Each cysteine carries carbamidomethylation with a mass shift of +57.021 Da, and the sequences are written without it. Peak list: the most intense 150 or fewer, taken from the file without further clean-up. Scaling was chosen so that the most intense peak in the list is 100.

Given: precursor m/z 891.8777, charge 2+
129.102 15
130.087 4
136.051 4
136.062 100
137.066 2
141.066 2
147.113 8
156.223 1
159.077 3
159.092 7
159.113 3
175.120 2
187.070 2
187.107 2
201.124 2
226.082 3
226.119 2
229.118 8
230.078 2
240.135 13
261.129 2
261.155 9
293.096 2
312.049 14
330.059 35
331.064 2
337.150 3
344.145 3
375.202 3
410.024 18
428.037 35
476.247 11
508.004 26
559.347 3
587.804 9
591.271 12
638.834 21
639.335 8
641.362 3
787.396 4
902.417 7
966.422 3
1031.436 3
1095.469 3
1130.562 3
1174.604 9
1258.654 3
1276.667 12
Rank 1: ASVEDWEDM(ox)IDTNNK, 0.99
Calculated mass: 1781.7414 Da
Cleavages seen: 8 of 14
Observed mass: 1781.741 Da
Matched peaks: 129.102: y1-18, 130.087: y1-17, 141.066: b2-18, 147.113: y1, 159.077: b2, 159.092: imm W, 240.135: b3-18, 261.155: y2, 375.202: y3, 476.247: y4, 591.271: y5, 787.396: y7-64, 902.417: y8-64, 966.422: y8, 1095.469: y9

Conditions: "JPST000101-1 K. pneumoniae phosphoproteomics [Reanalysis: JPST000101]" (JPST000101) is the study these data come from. The sample is from Klebsiella pneumoniae. Phosphoproteomics of bacteria using a phosphopeptide enrichment protocol designed to identify over 1000 phosphopeptides from a single bacterial sample, used to define serine/threonine phosphorylation motifs. Experimental condition: extract: phosphopeptide enrichment. The proteins underwent trypsin digestion. MS/MS acquired on TripleTOF 5600.